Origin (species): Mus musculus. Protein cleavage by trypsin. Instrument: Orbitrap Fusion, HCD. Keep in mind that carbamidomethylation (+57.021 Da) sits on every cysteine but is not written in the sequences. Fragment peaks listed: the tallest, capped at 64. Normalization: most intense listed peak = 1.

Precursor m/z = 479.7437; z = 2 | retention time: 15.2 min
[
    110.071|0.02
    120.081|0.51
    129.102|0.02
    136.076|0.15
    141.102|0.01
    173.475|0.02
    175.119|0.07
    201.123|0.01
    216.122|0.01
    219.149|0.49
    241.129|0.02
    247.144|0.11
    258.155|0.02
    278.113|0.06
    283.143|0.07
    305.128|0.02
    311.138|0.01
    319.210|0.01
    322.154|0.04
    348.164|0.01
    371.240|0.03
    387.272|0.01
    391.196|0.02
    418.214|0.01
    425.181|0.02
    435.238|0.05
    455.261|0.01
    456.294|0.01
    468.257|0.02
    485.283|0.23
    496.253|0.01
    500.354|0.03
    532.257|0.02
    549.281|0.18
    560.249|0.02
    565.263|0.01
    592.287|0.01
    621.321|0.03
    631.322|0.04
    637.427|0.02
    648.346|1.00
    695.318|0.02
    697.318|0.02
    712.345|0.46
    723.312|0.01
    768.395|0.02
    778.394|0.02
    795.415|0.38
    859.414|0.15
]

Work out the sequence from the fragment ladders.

The precursor appears at m/z 479.7437 with charge 2+; its neutral mass is 957.473 Da.

y series, read from the C-terminus, starting from water plus a proton (19.018):
y1 175.119: +156.101 = R
y2 322.154: +147.035 = M(+15.99)
y3 435.238: +113.084 = L/I
y4 549.281: +114.043 = N
y5 712.345: +163.064 = Y
y6 859.414: +147.069 = F
Delta (MH+ - last y): 99.07 = V

The matched peptide is VFYNIM(+15.99)R, calculated mass 957.474 Da. Caveat: nothing in these steps tells L from I.

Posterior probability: 99%
Annotation: 120.081 (imm. F), 136.076 (imm. Y), 175.119 (y1), 219.149 (a2), 247.144 (b2), 258.155 (y2-CH4SO), 278.113 (int(YN)), 283.143 (int(FY-CO)), 305.128 (y2-NH3), 311.138 (int(FY)), 322.154 (y2), 348.164 (y5-NH3^2+), 371.240 (y3-CH4SO), 391.196 (int(YNI)), 418.214 (y3-NH3), 425.181 (int(FYN)), 435.238 (y3), 485.283 (y4-CH4SO), 532.257 (y4-NH3), 549.281 (y4), 648.346 (y5-CH4SO), 695.318 (y5-NH3), 712.345 (y5), 795.415 (y6-CH4SO), 859.414 (y6)